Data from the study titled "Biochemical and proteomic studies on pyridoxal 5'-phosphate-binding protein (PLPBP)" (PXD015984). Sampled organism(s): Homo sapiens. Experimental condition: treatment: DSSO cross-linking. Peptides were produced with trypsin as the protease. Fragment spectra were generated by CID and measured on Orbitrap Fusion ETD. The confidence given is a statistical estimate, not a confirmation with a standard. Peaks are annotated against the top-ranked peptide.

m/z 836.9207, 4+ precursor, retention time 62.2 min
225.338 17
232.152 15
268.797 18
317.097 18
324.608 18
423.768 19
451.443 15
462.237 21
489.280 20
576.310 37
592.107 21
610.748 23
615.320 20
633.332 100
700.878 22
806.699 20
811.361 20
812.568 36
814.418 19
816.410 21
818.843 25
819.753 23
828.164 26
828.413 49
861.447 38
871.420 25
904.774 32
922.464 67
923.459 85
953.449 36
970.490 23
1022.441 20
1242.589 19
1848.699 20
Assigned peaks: 489.280 y4; 576.310 y5; 633.332 y6; 861.447 y8; 953.449 y18++; 814.418 b15++; 1242.589 b23++; 904.774 b25+++; 615.320 y6-H2O
Leading candidate: KLNIPADQVELSMGMSADFQ(+0.98)HAVEVGSTNVR
ID confidence: long shot
Other candidates: KLNIPADQVELSMGMSADFQHAVEVGSTNVR isolated at M+1 (long shot)